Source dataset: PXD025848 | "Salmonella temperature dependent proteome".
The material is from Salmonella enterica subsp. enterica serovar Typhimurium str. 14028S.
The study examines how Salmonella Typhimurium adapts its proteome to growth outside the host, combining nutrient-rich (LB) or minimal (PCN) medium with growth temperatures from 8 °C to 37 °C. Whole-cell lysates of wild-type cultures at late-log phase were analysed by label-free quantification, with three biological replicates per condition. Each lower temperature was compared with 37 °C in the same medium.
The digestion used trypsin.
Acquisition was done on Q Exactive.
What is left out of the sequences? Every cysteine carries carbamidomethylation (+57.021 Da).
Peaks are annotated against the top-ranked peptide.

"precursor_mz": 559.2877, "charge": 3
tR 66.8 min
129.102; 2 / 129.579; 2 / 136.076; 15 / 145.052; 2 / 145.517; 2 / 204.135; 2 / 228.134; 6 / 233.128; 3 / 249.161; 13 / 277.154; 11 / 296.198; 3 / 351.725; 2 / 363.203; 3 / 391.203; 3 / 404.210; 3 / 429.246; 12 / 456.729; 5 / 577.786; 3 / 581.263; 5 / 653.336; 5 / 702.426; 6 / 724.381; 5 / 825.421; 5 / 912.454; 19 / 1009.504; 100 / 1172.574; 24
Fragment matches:
mz,ion
204.135,y2
429.246,y4
653.336,y6
724.381,y7
825.421,y8
912.454,y9
456.729,y9++
1009.504,y10
1172.574,y11
228.134,b3
391.203,b4
129.102,y1-H2O
404.210,y8-H2O++
577.786,y11-H2O++
363.203,a4
249.161,int IY-CO
277.154,int IY
136.076,Imm-Y
Rank 1: GGIYLYPSTASHPQGK
Match confidence: 0.99
Modifications: none
Elemental formula: C76H114N20O23
Precursor neutral mass: 1674.841 Da
Residues the ladder does not order: G1-I3, S11-H12, P13-Q14, G15-K16